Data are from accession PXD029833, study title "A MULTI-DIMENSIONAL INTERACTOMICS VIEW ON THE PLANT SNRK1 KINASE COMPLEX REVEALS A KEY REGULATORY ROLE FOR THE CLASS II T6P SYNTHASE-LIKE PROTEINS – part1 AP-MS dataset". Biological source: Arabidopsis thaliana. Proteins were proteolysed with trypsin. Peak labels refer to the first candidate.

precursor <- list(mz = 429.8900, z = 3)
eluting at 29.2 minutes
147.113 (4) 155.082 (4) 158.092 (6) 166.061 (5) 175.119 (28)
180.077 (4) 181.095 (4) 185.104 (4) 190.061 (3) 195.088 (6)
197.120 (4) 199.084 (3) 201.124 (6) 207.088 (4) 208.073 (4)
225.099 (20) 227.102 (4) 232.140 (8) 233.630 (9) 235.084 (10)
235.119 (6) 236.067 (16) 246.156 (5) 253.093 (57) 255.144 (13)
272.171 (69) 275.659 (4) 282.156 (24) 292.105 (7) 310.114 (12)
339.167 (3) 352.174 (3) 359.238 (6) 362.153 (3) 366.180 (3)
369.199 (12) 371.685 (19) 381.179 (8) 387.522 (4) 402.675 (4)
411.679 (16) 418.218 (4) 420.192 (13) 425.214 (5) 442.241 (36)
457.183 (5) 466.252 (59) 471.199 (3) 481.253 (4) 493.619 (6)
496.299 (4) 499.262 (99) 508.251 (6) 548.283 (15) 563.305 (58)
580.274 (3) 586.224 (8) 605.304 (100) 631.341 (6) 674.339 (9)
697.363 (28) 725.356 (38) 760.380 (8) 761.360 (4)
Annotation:
y(1) 175.119
y(2) 232.140
y(3) 369.199
y(3)++ 185.104
y(4) 466.252
y(4)++ 233.630
y(5) 563.305
y(5)++ 282.156
b(4) 442.241
b(5) 499.262
b(7) 725.356
y(1)-NH3 158.092
y(3)-NH3 352.174
y(6)-H2O 674.339
b(4)-NH3 425.214
b(5)-H2O 481.253
a(7) 697.363
int GP 155.082
int HG 195.088
int PE 227.102
int PH 235.119
int GPEP 381.179
Proposed sequence: RGLDGPEPPHGR, probability 99%
Mods: none; Mass error: +0.1 ppm; Intensity explained: 48%; Backbone bonds with an ion: 7 of 11; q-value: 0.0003; Residues whose order the peaks leave open: R1-D4, P6-E7
Likely co-fragmented peptide: DHGFEPR/2 at m/z 429.20, with b(2) 253.093, y(2) 272.171, b(3) 310.114, b(4) 457.183, y(4) 548.283, b(5) 586.224, y(5) 605.304